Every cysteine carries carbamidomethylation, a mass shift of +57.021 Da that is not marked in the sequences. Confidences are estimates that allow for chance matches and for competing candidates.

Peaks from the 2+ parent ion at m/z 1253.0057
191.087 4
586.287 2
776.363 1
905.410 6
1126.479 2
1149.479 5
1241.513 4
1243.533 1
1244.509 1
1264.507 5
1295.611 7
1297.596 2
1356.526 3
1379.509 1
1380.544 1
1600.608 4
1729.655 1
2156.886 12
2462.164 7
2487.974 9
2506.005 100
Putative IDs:
1. YADLYNRDDDDEDEGNSSQQR (probable)
Precursor mass error: +0.3 ppm
Bond coverage: 5 of 20
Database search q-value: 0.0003
From protein: DUF3073 domain-containing protein (SRIMR7_21105, A0ABY3Z3V9)
Organism: Streptomyces rimosus
Observed mass: 2503.997 Da
Residues the ladder does not order: Y1-D9, E12-D13, G15-R21
Assigned peaks:
776.363  y7+
905.410  y8+
1126.479  b9+
1149.479  y10+
1241.513  b10+
1244.509  prec-NH3++
1264.507  y11+
1356.526  b11+
1600.608  b13+
1729.655  b14+

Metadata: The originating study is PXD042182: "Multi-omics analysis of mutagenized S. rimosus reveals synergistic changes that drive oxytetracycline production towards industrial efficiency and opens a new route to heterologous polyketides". The biological source of the sample is Streptomyces rimosus subsp. rimosus. Conditions of this sample: material: cells. Digestion protease: trypsin. Spectrometer: Q Exactive HF. Fragment m/z values are singly charged equivalents where a charge could be assigned, and as recorded otherwise.